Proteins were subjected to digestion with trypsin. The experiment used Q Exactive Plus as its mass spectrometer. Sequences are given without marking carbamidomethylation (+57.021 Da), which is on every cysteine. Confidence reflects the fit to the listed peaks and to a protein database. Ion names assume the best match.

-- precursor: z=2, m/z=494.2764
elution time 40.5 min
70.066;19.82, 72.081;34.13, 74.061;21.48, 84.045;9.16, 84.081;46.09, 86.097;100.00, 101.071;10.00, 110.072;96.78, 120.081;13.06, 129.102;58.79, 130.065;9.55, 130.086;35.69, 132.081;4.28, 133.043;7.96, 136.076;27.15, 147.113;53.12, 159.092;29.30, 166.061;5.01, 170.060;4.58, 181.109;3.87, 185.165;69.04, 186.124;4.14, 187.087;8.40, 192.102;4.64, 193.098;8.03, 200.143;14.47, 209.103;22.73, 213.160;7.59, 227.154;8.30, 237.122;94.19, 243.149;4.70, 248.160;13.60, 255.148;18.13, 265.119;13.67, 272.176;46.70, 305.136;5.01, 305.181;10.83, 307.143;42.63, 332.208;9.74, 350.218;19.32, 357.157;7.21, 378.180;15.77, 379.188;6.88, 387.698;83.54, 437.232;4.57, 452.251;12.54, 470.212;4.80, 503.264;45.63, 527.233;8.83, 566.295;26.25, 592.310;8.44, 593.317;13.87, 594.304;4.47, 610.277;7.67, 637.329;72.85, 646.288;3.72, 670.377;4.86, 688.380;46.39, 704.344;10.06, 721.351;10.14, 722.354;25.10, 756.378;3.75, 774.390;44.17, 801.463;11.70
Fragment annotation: 86.10 imm L/I, 129.10 y1-H2O, 147.11 y1, 272.18 a2, 688.38 y6, 84.08 imm K-NH3, 503.26 y4, 307.14 y2, 130.09 y1-NH3, 72.08 imm V, 159.09 imm W, 70.07 imm P, 801.46 y7, 133.04 imm C(cam), 357.16 PVC internal, 243.15 b4++
Proposed peptide: WIGKPVCK (0.90)
Modified residues: only the fixed ones
Elemental formula: C46H74N12O10S
Monoisotopic mass: 986.5372 Da
Explained intensity: 39%
Backbone bonds with an ion: 5 of 7
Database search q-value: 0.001
Probably mixed in: LVHANFGTK [z=2] - 213.16 b2, 248.16 y2, 305.18 y3, 350.22 b3, 452.25 y4, 566.30 y5, 637.33 y6, 774.39 y7